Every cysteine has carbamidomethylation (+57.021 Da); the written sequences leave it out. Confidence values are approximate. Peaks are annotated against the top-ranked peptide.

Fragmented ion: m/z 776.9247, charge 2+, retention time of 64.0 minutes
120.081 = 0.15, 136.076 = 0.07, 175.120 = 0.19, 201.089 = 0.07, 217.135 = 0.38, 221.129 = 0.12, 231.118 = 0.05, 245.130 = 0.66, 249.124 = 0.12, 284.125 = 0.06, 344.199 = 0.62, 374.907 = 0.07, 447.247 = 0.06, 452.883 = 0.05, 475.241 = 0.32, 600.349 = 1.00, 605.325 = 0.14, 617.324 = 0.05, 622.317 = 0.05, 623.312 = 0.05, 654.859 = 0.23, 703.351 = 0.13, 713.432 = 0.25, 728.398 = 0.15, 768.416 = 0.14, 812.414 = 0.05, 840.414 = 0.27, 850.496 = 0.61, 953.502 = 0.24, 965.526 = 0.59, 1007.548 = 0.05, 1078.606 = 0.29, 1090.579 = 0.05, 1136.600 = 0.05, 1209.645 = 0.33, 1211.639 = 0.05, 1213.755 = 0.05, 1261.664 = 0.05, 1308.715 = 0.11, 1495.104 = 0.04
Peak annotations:
175.120: y1 +R
600.349: y5
713.432: y6 +I
850.496: y7 +H
965.526: y8 +D
1078.606: y9 +I
1209.645: y10 +M
605.325: y10++
1308.715: y11 +V
654.859: y11++
728.398: y12++ +F
245.130: b2 +PF
344.199: b3 +V
475.241: b4 +M
703.351: b6 +ID
840.414: b7 +H
953.502: b8 +I
217.135: a2
447.247: a4
812.414: a7
768.416: precursor-NH3++
231.118: internal VM
120.081: imm(F)
Putative IDs:
  PFVMIDHIPNTIR - 99%
Mods: none
Molecular formula: C71H113N19O18S
Calculated mass: 1551.8232 Da
Precursor error: +7.5 ppm
Cleavages seen: 9 of 12
Protein's organism: Homo sapiens

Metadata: The sample analysed here came from Homo sapiens. Fragmentation was carried out by HCD.